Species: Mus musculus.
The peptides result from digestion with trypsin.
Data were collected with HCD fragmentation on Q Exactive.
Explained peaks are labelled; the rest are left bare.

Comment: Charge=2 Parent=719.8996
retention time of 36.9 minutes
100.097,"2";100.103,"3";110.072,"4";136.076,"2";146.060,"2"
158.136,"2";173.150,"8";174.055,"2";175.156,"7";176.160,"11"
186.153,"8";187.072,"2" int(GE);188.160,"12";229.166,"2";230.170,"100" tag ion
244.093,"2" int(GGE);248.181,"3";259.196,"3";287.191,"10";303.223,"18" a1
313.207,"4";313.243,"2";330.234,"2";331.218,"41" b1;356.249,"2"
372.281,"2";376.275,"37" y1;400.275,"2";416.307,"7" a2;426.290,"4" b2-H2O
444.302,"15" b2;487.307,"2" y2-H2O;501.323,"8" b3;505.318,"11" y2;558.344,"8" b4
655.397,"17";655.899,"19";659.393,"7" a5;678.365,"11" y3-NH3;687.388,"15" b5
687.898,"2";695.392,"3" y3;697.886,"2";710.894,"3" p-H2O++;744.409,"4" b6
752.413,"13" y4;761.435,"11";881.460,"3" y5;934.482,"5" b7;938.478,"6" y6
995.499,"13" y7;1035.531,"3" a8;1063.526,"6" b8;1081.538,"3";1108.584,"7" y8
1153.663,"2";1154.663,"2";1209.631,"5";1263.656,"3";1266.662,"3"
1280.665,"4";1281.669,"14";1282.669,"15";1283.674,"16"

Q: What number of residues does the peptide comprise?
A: Residues: 9.

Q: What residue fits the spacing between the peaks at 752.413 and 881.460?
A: A difference of 129.047 is observed; it matches glutamate (E), residue mass 129.043.

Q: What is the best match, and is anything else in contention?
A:
#1 (tmt)-TLGGEGW(kyn)EK(tmt) | 90%